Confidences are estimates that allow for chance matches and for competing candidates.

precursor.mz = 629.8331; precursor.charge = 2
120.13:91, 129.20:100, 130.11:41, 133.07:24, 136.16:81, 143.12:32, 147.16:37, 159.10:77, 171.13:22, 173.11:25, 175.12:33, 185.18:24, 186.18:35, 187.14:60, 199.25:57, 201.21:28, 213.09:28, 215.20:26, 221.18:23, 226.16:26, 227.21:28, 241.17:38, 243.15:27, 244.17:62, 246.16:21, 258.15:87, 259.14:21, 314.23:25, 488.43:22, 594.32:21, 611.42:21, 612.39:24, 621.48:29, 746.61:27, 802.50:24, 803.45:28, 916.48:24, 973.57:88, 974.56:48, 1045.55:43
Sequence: WVGGLC[Carbamidomethyl]IGATPK (highly likely, 90%)
Chemical formula: C57H91N15O15S; Theoretical neutral mass: 1257.6540 Da; Precursor mass error: -1.9 ppm; Bonds covered: 5 of 11; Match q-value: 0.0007; Order not shown by the fragments: W1-V2, G4-L5, C6-T10
Fragment matches: y1 = 147.16, y2 = 244.17, y7 = 746.61, y9 = 916.48, y10 = 973.57, y1-H2O = 129.20, y2-H2O = 226.16, y2-NH3 = 227.21, a2 = 258.15, y10 isotope = 974.56

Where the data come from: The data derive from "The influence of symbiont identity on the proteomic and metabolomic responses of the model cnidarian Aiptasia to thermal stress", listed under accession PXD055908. The sample derives from Exaiptasia diaphana. Enzyme used for proteolysis: trypsin. Setup: Orbitrap Fusion Lumos, HCD. The fragment scans are low resolution (about ±0.5 m/z).